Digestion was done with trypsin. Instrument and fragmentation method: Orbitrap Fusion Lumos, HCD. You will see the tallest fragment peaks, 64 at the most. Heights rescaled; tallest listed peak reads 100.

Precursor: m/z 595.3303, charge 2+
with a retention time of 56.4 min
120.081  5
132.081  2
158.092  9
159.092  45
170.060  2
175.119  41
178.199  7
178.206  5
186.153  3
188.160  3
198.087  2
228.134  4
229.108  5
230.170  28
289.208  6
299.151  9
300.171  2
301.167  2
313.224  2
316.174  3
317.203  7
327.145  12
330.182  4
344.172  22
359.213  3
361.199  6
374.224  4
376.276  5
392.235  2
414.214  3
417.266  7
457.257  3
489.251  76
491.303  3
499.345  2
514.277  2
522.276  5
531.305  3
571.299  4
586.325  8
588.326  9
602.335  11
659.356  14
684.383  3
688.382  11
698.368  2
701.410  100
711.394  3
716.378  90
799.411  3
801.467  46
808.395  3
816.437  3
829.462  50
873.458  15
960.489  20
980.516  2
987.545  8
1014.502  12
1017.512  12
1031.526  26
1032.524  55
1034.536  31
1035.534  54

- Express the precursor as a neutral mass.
  Subtract 1.00728 from the m/z and multiply the result by 2: 1188.646 Da.

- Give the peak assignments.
  y1 +R at 175.119 | y2 +W at 361.199 | y4 +GL at 531.305 | y5 +G at 588.326 | y6 +I at 701.410 | y7 +D at 816.437 | y8 +G at 873.458 | b1 +[TMT6plex]-S at 317.203 | b2 +G at 374.224 | b3 +D at 489.251 | b4 +I at 602.335 | b5 +G at 659.356 | b6 +G at 716.378 | b7 +L at 829.462 | y1-NH3 at 158.092 | y2-NH3 at 344.172 | y3-NH3 at 457.257 | y4-NH3 at 514.277 | y5-NH3 at 571.299 | y6-NH3 at 684.383 | y7-NH3 at 799.411 | b6-H2O at 698.368 | a1 at 289.208 | a6 at 688.382 | a7 at 801.467 | precursor-H2O++ at 586.325 | internal IGG at 228.134 | internal LW at 300.171 | internal GGLW at 414.214 | W immonium at 159.092 | whole tag at 230.170

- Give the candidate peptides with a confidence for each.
  [TMT6plex]-SGDIGGLWR (confidence 0.99)

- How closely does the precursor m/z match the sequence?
  The mass error is +0.5 ppm, as the calculated m/z is 595.3300.

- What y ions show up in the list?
  y1, y2, y4, y5, y6, y7 and y8.

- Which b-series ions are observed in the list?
  b1, b2, b3, b4, b5, b6 and b7.

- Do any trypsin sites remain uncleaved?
  The peptide contains none.